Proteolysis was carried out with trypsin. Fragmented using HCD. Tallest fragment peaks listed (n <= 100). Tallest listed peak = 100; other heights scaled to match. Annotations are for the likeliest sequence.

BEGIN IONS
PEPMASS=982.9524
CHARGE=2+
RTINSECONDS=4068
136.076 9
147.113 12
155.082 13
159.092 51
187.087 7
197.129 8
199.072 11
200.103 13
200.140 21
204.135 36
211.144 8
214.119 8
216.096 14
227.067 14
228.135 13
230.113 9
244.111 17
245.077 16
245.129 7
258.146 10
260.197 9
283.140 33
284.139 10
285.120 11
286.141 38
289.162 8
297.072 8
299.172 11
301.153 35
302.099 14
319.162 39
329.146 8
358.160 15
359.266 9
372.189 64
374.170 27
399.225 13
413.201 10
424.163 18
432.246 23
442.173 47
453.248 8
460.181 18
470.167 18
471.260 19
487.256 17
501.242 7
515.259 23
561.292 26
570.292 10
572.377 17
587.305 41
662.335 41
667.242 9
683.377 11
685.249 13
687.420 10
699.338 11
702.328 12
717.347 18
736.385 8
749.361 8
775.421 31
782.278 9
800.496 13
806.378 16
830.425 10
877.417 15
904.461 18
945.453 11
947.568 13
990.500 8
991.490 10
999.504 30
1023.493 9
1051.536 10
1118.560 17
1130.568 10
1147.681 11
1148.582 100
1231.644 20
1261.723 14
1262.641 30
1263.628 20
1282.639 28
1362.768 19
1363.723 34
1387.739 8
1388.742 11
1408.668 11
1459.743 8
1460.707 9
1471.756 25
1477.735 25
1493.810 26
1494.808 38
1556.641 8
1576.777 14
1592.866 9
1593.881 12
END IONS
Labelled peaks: {"y1+ +K": 147.113, "y2+ +G": 204.135, "y3+ +D": 319.162, "y4+ +I": 432.246, "y5+ +E": 561.292, "y6+ +T": 662.335, "y7+ +L": 775.421, "y8+ +E": 904.461, "y9+ +F": 1051.536, "y10+ +P": 1148.582, "y11+ +N": 1262.641, "y13+ +NT": 1477.735, "b2+ +ED": 245.077, "b3+ +G": 302.099, "y3-H2O+": 301.153, "y10-H2O+": 1130.568, "y13-NH3+": 1460.707, "b2-H2O+": 227.067, "b4-H2O+": 470.167, "int. IDG": 286.141, "int. EID": 358.160, "int. PFE": 374.170, "int. PFEL": 487.256, "int. PFELTE": 717.347, "immonium W": 159.092}
Rank 1: EDGWNTNPFELTEIDGK, 99%
Formula: C86H125N21O32
Calculated mass: 1963.8800 Da
Precursor mass error: +5.2 ppm
Intensity explained: 37%
Bond coverage: 14 of 16
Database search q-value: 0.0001
Likely also present: NIYDAGVIQLAGSFPGEGR [z=2] - b2+ 228.135, y5+ 515.259, y7+ 749.361, y8+ 806.378, y9+ 877.417, y10+ 990.500, y11+ 1118.560, y12+ 1231.644, y14+ 1387.739